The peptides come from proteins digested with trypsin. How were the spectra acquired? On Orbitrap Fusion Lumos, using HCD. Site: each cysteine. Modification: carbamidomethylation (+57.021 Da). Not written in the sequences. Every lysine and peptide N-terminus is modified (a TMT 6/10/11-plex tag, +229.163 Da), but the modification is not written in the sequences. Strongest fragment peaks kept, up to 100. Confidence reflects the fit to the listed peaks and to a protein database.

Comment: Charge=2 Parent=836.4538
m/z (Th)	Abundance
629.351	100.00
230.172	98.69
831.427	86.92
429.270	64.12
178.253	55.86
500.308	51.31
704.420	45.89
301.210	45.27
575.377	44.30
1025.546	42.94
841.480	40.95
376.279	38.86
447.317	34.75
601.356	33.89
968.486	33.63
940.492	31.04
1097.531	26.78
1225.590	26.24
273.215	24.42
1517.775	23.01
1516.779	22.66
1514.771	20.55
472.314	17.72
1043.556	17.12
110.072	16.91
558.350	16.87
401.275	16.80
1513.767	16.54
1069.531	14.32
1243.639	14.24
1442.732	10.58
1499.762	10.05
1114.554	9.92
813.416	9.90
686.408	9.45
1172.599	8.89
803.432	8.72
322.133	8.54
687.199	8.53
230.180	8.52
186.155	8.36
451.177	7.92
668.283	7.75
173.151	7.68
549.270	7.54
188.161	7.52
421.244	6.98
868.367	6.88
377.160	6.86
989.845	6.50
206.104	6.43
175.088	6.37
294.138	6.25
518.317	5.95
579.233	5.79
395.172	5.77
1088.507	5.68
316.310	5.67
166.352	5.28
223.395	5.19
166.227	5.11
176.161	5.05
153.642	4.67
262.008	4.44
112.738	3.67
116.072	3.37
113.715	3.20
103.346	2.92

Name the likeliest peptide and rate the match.
AQAEW[Oxidation]HEQAK - 90%

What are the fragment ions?
  629.351 b4
  230.172 intact tag
  831.427 b5
  429.270 b2
  500.308 b3
  704.420 y4
  301.210 b1
  575.377 y3
  1025.546 y6-H2O
  841.480 y5
  376.279 y1
  447.317 y2
  601.356 a4
  968.486 b6
  940.492 a6
  1097.531 b7
  1225.590 b8
  273.215 a1
  472.314 a3
  1043.556 y6
  110.072 immonium H
  558.350 y3-NH3
  401.275 a2
  1069.531 a7
  1243.639 y8
  813.416 b5-H2O
  686.408 y4-H2O
  1172.599 y7
  803.432 a5
  549.270 b7^2
  421.244 y5^2
  377.160 int(HEQ-H2O)
  395.172 int(HEQ)

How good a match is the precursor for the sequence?
From the calculated m/z, 836.4464, an error of +8.9 ppm follows.